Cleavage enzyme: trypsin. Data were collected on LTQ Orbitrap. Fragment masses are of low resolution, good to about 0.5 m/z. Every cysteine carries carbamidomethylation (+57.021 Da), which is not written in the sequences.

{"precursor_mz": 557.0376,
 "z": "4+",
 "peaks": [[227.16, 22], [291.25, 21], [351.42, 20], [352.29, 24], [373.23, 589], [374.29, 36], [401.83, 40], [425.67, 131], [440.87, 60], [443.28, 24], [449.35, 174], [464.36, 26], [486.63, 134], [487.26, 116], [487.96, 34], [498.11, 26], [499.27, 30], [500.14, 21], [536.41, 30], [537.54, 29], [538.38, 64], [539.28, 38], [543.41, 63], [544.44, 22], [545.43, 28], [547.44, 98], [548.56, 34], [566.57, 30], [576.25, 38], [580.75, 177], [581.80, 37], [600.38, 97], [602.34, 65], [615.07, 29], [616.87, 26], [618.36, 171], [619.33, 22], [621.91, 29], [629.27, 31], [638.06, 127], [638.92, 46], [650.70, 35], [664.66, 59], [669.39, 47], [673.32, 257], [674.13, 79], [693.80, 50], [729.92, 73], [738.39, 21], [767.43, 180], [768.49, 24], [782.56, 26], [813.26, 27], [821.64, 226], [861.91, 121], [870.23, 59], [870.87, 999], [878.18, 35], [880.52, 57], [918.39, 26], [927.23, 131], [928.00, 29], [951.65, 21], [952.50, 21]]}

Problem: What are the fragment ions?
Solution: 373.23 = y(3), 543.41 = y(5), 600.38 = y(6), 767.43 = y(7), 880.52 = y(8), 951.65 = y(9), 547.44 = y(11) 2+, 638.06 = b(14) 2+, 673.32 = b(15) 2+, 870.87 = b(19) 2+, 927.23 = b(20) 2+, 669.39 = y(7)-H3PO4, 782.56 = y(8)-H3PO4, 821.64 = b(19)-H3PO4 2+, 878.18 = b(20)-H3PO4 2+, 861.91 = b(19)-H2O 2+ or b(19)-NH3 2+, 374.29 = y(3) isotope, 544.44 = y(5) isotope, 768.49 = y(7) isotope

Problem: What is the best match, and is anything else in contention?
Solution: ITAPHSQAAAALAAALS[Phospho]GGLPEK (0.99)

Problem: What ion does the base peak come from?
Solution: The peak at m/z 870.87 comes from b(19) 2+, that is, the first 19 residues (ITAPHSQAAAALAAALSGG), charge 2+.

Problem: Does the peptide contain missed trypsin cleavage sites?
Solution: No.

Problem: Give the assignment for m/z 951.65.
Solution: m/z 951.65 is assigned as y(9), that is, the last 9 residues (ALSGGLPEK), charge 1+.

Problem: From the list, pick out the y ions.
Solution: y3, y5, y6, y7, y8, y9 and y11.